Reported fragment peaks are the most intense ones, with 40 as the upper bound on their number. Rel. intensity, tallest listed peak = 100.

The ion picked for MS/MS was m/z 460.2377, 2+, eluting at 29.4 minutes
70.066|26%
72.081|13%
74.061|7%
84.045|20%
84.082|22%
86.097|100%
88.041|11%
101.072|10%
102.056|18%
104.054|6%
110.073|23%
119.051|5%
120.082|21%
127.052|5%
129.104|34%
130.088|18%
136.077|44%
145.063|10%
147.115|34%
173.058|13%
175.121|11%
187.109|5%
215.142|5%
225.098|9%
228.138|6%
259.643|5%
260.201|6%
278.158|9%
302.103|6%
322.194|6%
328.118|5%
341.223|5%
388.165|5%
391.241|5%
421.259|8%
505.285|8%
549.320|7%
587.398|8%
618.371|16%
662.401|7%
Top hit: DGELNLMK
Reliability: 99%
Alternatives: none in contention
Elemental formula: C38H66N10O14S | Calculated mass: 918.4481 Da | Cleavages seen: 6 of 7 | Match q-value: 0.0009 | From protein: FACT complex subunit SPT16 (SUPT16H, Q9Y5B9) | Protein positions: 177-184 | Species: Homo sapiens | Stretches of unproven order: D1-G2
Annotation:
84.05 → immonium E-H2O
84.08 → immonium K-NH3
86.10 → immonium L/I
88.04 → a1
102.06 → immonium E
104.05 → immonium M
129.10 → y1-H2O
130.09 → y1-NH3
145.06 → a2
147.12 → y1
173.06 → b2
228.14 → LN internal
278.16 → y2
302.10 → b3
341.22 → LNL internal
391.24 → y3
505.29 → y4
618.37 → y5

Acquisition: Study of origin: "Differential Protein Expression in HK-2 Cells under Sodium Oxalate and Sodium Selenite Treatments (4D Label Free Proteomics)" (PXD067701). The sample was sourced from Homo sapiens. The sample: strain: HK-2; material: cells. Digestion enzyme: trypsin. MS instrument: Q Exactive | fragmentation: HCD.